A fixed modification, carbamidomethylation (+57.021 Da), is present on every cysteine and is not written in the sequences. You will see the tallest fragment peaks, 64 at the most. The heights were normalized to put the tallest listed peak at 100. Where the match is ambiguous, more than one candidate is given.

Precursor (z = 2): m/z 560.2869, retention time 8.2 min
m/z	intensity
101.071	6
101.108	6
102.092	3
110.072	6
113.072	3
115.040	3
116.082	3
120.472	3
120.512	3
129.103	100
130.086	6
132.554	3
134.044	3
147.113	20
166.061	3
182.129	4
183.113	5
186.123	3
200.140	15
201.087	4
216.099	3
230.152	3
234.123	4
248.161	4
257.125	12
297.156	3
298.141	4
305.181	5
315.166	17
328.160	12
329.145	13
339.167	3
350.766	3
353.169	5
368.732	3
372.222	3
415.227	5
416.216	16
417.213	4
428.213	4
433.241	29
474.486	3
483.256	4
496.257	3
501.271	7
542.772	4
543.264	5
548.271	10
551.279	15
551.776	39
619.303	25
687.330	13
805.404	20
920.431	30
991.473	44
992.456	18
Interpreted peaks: immonium Q (101.071), a1 (101.108), y1-18 (129.103), y1-17 (130.086), y1 (147.113), b2-18 (182.129), b2-17 (183.113), b2 (200.140), y2-18 (230.152), y2 (248.161), b3-18 (297.156), b3-17 (298.141), y3 (305.181), b3 (315.166), y4-18 (415.227), y4-17 (416.216), y4 (433.241), b5-18 (483.256), b5 (501.271), y5 (548.271), prec-18^2+ (551.279), prec-17^2+ (551.776), y6 (619.303), b7 (687.330), y8 (805.404), y9 (920.431), y10 (991.473)
Proposed sequence: KADSVAN[Deamidated]QGTK
Confidence: 99%
Other candidates: none
Chemical formula: C45H78N14O19
Theoretical neutral mass: 1118.5568 Da
Error: +2.2 ppm
Explained intensity: 76%
Cleavages seen: 9 of 10
Protein: Ribosome-binding protein 1 (RRBP1, Q9P2E9)
Residues: 549-559
Species: Homo sapiens
Neutral mass: 1118.559 Da
Order taken from the database: S4-V5

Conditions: Organism of origin: Homo sapiens. Sample conditions: method: Q Exactive, LC-MS/MS. The peptides result from digestion with trypsin. Method used for fragmentation: HCD.